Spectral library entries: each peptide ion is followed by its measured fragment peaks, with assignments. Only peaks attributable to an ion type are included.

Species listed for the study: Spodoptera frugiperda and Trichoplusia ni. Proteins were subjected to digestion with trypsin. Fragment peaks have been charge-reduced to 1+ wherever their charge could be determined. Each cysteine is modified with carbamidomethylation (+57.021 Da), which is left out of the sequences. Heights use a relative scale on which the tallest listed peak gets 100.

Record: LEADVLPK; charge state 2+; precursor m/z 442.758
mass=129.103, height=5 [y1-18]
mass=130.087, height=1 [y1-17]
mass=147.113, height=6 [y1]
mass=187.108, height=1 [internal DV-28]
mass=211.144, height=1 [internal LP]
mass=213.160, height=1 [internal VL]
mass=215.102, height=2 [internal DV]
mass=215.139, height=61 [a2]
mass=226.155, height=12 [y2-18]
mass=243.134, height=27 [b2]
mass=244.166, height=100 [y2]
mass=286.140, height=27 [internal ADV]
mass=298.104, height=4 [internal EAD-18]
mass=314.170, height=2 [b3]
mass=316.114, height=7 [internal EAD]
mass=328.188, height=1 [internal DVL]
mass=357.250, height=15 [y3]
mass=399.224, height=5 [internal ADVL]
mass=415.183, height=12 [internal EADV]
mass=429.198, height=5 [b4]
mass=456.319, height=14 [y4]
mass=500.272, height=4 [a5]
mass=510.256, height=2 [b5-18]
mass=528.267, height=7 [b5]
mass=571.346, height=8 [y5]
mass=642.383, height=63 [y6]
mass=753.416, height=7 [y7-18]
mass=771.426, height=43 [y7]
Confidence in the match: 99%

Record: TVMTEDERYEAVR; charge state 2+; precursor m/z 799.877
mass=173.128, height=6 [a2]
mass=175.119, height=5 [y1]
mass=201.123, height=3 [b2]
mass=345.227, height=2 [y3]
mass=637.332, height=1 [y5]
mass=922.475, height=11 [y7]
mass=1020.474, height=2 [y8-17]
mass=1250.560, height=3 [y10-17]
mass=1254.526, height=2 [b10]
mass=1325.568, height=1 [b11]
mass=1381.611, height=2 [y11-17]
mass=1424.638, height=2 [b12]
mass=1598.748, height=100 [parent]
Confidence in the match: 99%

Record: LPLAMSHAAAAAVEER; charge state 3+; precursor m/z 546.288
mass=143.082, height=2 [internal AA]
mass=175.119, height=6 [y1]
mass=183.150, height=26 [a2]
mass=185.129, height=1 [internal LA]
mass=209.104, height=2 [internal HA]
mass=211.144, height=19 [b2]
mass=214.119, height=2 [internal AAA]
mass=225.099, height=3 [internal SH]
mass=282.182, height=8 [internal PLA]
mass=304.162, height=13 [y2]
mass=324.229, height=2 [b3]
mass=356.141, height=1 [internal MSH]
mass=413.223, height=2 [internal PLAM]
mass=427.174, height=4 [internal AMSH]
mass=433.204, height=7 [y3]
mass=500.252, height=2 [internal PLAMS]
mass=532.272, height=13 [y4]
mass=603.311, height=24 [y5]
mass=637.313, height=26 [internal PLAMSH]
mass=674.348, height=36 [y6]
mass=722.402, height=4 [a7]
mass=745.385, height=48 [y7]
mass=750.396, height=14 [b7]
mass=753.377, height=4 [y15-18(2+)]
mass=816.422, height=64 [y8]
mass=821.434, height=11 [b8]
mass=887.460, height=47 [y9]
mass=892.474, height=9 [b9]
mass=963.508, height=6 [b10]
mass=1024.520, height=30 [y10]
mass=1111.550, height=28 [y11]
mass=1242.588, height=19 [y12]
mass=1313.628, height=67 [y13]
mass=1408.711, height=2 [y14-18]
mass=1426.711, height=69 [y14]
mass=1523.764, height=100 [y15]
Confidence in the match: 99%

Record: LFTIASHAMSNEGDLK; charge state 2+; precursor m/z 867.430
mass=120.081, height=10 [imm. F]
mass=129.102, height=36 [y1-18]
mass=130.087, height=31 [y1-17]
mass=147.113, height=55 [y1]
mass=233.165, height=32 [a2]
mass=260.197, height=37 [y2]
mass=261.159, height=41 [b2]
mass=344.197, height=34 [b3-18]
mass=362.207, height=47 [b3]
mass=432.248, height=9 [y4]
mass=551.251, height=8 [y10(2+)]
mass=630.281, height=8 [y12(2+)]
mass=762.366, height=19 [y7]
mass=893.409, height=27 [y8]
mass=964.444, height=65 [y9]
mass=1101.502, height=64 [y10]
mass=1188.540, height=66 [y11]
mass=1259.570, height=35 [y12]
mass=1473.701, height=14 [y14]
mass=1474.667, height=47 [b14]
mass=1733.847, height=100 [parent]
Confidence in the match: 99%

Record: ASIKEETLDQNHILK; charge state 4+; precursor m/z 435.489
mass=129.102, height=100 [y1-18]
mass=130.086, height=25 [y1-17]
mass=131.081, height=22 [a2]
mass=147.113, height=45 [y1]
mass=159.076, height=21 [b2]
mass=187.145, height=9 [y3(2+)]
mass=242.186, height=9 [y2-18]
mass=254.149, height=20 [b3-18]
mass=260.197, height=29 [y2]
mass=368.213, height=22 [y6-17(2+)]
mass=373.281, height=7 [y3]
mass=510.341, height=9 [y4]
mass=624.380, height=19 [y5]
mass=658.340, height=7 [b6]
mass=661.335, height=6 [y11-18(2+)]
mass=752.443, height=18 [y6]
mass=867.470, height=54 [y7]
mass=980.561, height=13 [y8]
mass=1081.603, height=9 [y9]
mass=1467.787, height=12 [y12]
Confidence in the match: 99%